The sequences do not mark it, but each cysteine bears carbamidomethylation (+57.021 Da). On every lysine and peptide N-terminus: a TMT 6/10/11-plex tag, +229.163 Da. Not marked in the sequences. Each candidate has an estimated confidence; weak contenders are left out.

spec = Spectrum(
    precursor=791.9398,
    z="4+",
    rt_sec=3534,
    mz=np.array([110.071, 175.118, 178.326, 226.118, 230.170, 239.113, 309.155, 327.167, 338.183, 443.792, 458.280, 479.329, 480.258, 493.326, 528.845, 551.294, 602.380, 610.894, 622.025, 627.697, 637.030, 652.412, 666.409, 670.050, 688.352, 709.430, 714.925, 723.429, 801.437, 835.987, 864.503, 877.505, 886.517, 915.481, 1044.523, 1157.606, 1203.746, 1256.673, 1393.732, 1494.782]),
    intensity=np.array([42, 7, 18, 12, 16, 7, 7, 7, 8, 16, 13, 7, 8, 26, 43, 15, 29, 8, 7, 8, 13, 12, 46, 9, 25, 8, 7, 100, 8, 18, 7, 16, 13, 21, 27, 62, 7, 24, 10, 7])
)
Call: IDKAVAFQNPQTHVIENLHAAAYR, probability 0.99
PTMs: only the fixed ones
Elemental formula: C137[13C]8H228N38[15N]2O39
Precursor error: +0.1 ppm
Share of listed intensity explained: 89%
Bond coverage: 19 of 23
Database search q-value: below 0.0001
Protein: Cytochrome b-c1 complex subunit 2, mitochondrial (UQCRC2, P22695)
Location: 160-183
Taxon: Homo sapiens
Marked peaks:
| m/z | ion |
|---|---|
| 110.07 | H immonium |
| 175.12 | y1 |
| 226.12 | internal PQ |
| 230.17 | cleaved tag |
| 239.11 | internal TH |
| 309.16 | internal PQT-H2O |
| 327.17 | internal PQT |
| 338.18 | y2 |
| 443.79 | b4 2+ |
| 458.28 | b2 |
| 480.26 | y4 |
| 493.33 | b5 2+ |
| 528.85 | b6 2+ |
| 551.29 | y5 |
| 602.38 | b7 2+ |
| 637.03 | b13 3+ |
| 666.41 | b8 2+ |
| 670.05 | b14 3+ |
| 688.35 | y6 |
| 723.43 | b9 2+ |
| 801.44 | y7 |
| 835.99 | b11 2+ |
| 877.51 | b12-H2O 2+ |
| 886.52 | b12 2+ |
| 915.48 | y8 |
| 1044.52 | y9 |
| 1157.61 | y10 |
| 1203.75 | b7 |
| 1256.67 | y11 |
| 1393.73 | y12 |
| 1494.78 | y13 |

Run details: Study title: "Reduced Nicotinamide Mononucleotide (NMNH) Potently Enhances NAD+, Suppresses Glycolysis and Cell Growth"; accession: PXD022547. Biological source: Homo sapiens. Sample details: material: cultured cells. enzyme=trypsin. Instrument = Orbitrap Fusion Lumos; fragmentation = HCD.